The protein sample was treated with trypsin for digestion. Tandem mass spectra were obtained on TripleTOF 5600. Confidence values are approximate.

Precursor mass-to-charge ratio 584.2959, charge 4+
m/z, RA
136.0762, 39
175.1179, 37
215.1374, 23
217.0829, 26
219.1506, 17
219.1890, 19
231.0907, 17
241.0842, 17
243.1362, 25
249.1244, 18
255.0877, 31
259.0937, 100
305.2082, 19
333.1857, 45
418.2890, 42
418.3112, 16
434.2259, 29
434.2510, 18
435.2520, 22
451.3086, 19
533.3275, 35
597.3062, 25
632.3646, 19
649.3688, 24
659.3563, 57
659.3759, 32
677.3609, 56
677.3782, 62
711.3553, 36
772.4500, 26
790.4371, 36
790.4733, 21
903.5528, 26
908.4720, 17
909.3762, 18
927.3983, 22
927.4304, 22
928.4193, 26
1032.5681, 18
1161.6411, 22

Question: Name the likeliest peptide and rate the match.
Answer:
1. [+304.2054]-LDGSILEEFVSENYTASR (99%)

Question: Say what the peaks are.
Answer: 259.09 (int. EE); 677.38 (b4); 333.19 (y3); 418.29 (b1); 136.08 (imm. Y); 175.12 (y1); 711.36 (y6); 533.33 (b2); 659.38 (b4-H2O); 217.08 (int. SE); 903.55 (b6); 772.45 (b5-H2O); 597.31 (y5); 243.14 (int. LE); 927.43 (y8); 1161.64 (b8); 790.47 (b5); 1032.57 (b7); 241.08 (int. EE-H2O)

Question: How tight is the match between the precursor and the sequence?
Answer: Referenced to the computed m/z of 584.2996, the error is -6.4 ppm.

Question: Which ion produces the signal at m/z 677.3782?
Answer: The peak at m/z 677.3782 belongs to b4, i.e. the first 4 residues (LDGS), charge 1+.

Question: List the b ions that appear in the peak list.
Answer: b1, b2, b4, b5, b6, b7 and b8.